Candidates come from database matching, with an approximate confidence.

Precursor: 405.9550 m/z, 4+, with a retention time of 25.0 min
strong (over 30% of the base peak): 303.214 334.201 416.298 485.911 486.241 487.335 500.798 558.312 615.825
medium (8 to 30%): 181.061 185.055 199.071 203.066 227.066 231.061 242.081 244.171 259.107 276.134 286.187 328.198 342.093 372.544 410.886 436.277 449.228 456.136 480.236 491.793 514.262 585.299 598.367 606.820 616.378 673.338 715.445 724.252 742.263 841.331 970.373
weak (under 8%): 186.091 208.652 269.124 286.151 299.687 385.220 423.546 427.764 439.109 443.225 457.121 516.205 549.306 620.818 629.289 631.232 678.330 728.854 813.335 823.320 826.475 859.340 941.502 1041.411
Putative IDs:
* FQDDDERVEAIKR, probability 0.99
PTMs: none | Calculated monoisotopic mass: 1619.7903 Da | Mass error: +0.3 ppm | Explained intensity: 66% | Bonds covered: 10 of 12 | Neutral mass: 1619.791 Da | Stretches of unproven order: F1-Q2, K12-R13
Interpreted peaks:
203.066: DD-CO internal
208.652: y3++
231.061: DD internal
244.171: y4++
259.107: b2-NH3
276.134: b2
286.151: ER internal
286.187: y2-NH3
299.687: y5-H2O++
303.214: y2
334.201: y8+++
372.544: y9+++
385.220: ERV internal
410.886: y10+++
416.298: y3
427.764: y7-NH3++
436.277: y7++
449.228: y11+++
487.335: y4
491.793: y8-H2O++
500.798: y8++
514.262: ERVE internal
516.205: DDER internal
549.306: y9-H2O++
558.312: y9++
598.367: y5-H2O
606.820: y10-H2O++
615.825: y10++
616.378: y5
673.338: y11++
715.445: y6
728.854: y12-NH3++

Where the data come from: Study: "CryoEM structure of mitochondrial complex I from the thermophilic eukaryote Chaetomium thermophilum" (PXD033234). Source organism: Thermochaetoides thermophila. The sample: material: purified mitochondrial complex I. Proteins were cut into peptides with trypsin. The measurements used Orbitrap Fusion Lumos as the mass spectrometer and HCD for fragmentation.